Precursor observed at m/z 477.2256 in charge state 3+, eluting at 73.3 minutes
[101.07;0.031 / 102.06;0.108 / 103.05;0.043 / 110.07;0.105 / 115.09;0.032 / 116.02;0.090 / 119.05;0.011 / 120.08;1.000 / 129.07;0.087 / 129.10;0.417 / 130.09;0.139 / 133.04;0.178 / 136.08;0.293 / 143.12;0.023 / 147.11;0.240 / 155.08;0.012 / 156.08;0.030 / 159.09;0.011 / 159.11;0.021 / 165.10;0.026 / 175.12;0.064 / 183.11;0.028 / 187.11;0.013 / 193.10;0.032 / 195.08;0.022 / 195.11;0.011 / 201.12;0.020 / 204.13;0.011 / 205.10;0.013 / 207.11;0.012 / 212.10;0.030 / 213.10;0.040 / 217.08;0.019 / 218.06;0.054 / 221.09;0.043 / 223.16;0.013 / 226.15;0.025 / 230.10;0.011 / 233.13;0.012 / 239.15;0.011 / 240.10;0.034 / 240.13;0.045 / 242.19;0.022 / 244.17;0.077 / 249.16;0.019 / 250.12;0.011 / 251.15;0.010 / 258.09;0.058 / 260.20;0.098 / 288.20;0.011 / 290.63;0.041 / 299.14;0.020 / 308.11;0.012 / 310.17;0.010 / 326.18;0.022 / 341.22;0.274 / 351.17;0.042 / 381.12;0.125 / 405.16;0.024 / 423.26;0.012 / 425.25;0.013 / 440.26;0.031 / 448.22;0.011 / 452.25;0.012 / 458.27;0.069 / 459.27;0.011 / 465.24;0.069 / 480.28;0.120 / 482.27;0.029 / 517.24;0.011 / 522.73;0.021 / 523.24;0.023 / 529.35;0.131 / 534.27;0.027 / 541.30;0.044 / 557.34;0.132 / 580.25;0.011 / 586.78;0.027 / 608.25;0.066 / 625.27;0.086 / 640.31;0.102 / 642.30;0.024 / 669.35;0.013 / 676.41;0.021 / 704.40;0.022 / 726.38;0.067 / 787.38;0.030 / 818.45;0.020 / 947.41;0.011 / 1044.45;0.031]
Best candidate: EQKPC(cam)FC(cam)GYLK
Confidence: 0.99
Calculated mass: 1428.6530 Da
Intensity explained: 62%
Cleavages seen: 9 of 10
Observed mass: 1428.655 Da
Stretches of unproven order: E1-Q2
Assigned peaks: 101.07 [immonium Q], 102.06 [a1], 120.08 [immonium F], 129.10 [y1-H2O], 130.09 [y1-NH3], 133.04 [immonium C(cam)], 136.08 [immonium Y], 147.11 [y1], 193.10 [GY-CO internal], 218.06 [C(cam)G internal], 221.09 [GY internal], 226.15 [KP internal], 230.10 [PC(cam)-CO internal], 233.13 [b4-H2O²⁺], 240.10 [b2-H2O], 242.19 [y2-H2O], 258.09 [PC(cam) internal], 260.20 [y2], 308.11 [C(cam)F internal], 381.12 [C(cam)GY internal], 405.16 [PC(cam)F internal], 423.26 [y3], 465.24 [b4-H2O], 480.28 [y4], 522.73 [y8²⁺], 523.24 [y8²⁺ isotope], 586.78 [y9²⁺], 625.27 [b5-H2O], 640.31 [y5], 642.30 [y10-NH3²⁺], 787.38 [y6], 947.41 [y7], 1044.45 [y8]
Probably mixed in: RLTSVFGGAAEPPK/3 at m/z 477.26, with 244.17 [y2], 341.22 [y3], 458.27 [b4], 541.30 [y5], 557.34 [b5], 704.40 [b6], 726.38 [y8], 818.45 [b8]

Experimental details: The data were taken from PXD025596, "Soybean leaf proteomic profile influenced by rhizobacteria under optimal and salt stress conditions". The sample was obtained from Glycine max. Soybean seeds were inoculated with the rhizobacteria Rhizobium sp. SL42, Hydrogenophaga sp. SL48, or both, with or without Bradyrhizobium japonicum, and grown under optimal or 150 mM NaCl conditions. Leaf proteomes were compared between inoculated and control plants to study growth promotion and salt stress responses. The digestion used trypsin. What were the spectra measured on? Q Exactive HF.